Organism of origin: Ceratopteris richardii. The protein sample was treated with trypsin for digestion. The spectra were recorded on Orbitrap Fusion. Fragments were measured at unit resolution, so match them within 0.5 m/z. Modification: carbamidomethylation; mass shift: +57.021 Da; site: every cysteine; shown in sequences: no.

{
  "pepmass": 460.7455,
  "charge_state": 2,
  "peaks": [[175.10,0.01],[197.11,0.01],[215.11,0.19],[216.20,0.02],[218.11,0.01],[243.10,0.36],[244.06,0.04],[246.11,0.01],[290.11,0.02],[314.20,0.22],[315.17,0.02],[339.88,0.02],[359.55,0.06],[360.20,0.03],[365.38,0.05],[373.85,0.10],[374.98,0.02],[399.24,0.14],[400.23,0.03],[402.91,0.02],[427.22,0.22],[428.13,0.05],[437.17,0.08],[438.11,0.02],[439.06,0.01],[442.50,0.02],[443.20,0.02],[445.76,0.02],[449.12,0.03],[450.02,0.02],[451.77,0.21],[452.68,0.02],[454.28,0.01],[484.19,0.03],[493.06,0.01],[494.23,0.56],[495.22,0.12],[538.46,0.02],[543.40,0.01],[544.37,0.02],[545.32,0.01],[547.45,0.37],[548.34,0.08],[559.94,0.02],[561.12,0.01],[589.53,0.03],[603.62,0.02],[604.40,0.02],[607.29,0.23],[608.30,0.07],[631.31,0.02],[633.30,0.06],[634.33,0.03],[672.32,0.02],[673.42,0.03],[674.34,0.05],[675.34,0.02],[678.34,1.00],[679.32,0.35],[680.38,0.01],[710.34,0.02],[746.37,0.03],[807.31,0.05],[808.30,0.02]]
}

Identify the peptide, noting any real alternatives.
LEALGFDR, probability 99%

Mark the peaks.
290.11  y2+
437.17  y3+
494.23  y4+
607.29  y5+
678.34  y6+
807.31  y7+
243.10  b2+
314.20  b3+
427.22  b4+
484.19  b5+
746.37  b7+
215.11  a2+
399.24  a4+
451.77  prec-H2O++
428.13  b4+ isotope
438.11  y3+ isotope
495.22  y4+ isotope
608.30  y5+ isotope
679.32  y6+ isotope
808.30  y7+ isotope